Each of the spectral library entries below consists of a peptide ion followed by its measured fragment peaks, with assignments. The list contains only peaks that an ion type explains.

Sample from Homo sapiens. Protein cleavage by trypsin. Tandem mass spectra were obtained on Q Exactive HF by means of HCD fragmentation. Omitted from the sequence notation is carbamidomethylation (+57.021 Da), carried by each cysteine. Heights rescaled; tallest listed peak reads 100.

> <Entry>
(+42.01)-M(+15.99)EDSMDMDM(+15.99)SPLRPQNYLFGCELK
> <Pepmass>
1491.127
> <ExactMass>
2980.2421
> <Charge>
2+
(218.06;8) "internal GC"
(242.19;5) "y2-H2O"
(260.20;39) "y2"
(290.08;9) "internal CE"
(314.10;7) "internal EDS-H2O"
(332.11;6) "internal EDS"
(347.10;19) "internal GCE"
(365.13;7) "internal FGC"
(370.12;8) "b3-CH4SO"
(371.23;15) "y3-H2O"
(389.24;14) "y3"
(403.16;11) "internal CEL"
(434.12;7) "b3"
(457.16;11) "b4-CH4SO"
(494.17;9) "internal FGCE"
(503.14;11) "b4-H2O"
(503.22;5) "internal PQNY"
(521.15;21) "b4"
(549.27;21) "y4"
(606.29;74) "y5"
(634.18;7) "b5-H2O"
(703.22;9) "b6-CH4SO"
(753.36;60) "y6"
(767.22;10) "b6"
(866.44;21) "y7"
(867.95;14) "y14 2+"
(911.47;8) "y15 2+"
(952.99;30) "y16-CH4SO 2+"
(984.99;32) "y16 2+"
(1029.51;16) "y8"
(1076.02;23) "y18-CH4SO 2+"
(1108.02;22) "y18 2+"
(1143.55;10) "y9"
(1242.57;17) "y21-CH4SO 2+"
(1274.58;14) "y21 2+"
(1368.66;32) "y11"
(1459.13;100) "precursor-CH4SO 2+"
(1482.62;7) "precursor-NH3 2+"
(1524.76;10) "y12"
(1549.59;19) "b13-CH4SO"
(1613.60;13) "b13"
(1734.90;19) "y14"
(1821.94;9) "y15"
(2164.90;10) "b18-CH4SO"
(2311.97;9) "b19-CH4SO"
$$$$
P(correct): 0.85
Not ruled out: (+42.01)-M(+15.99)EDSMDM(+15.99)DMSPLRPQNYLFGCELK, probability 0.15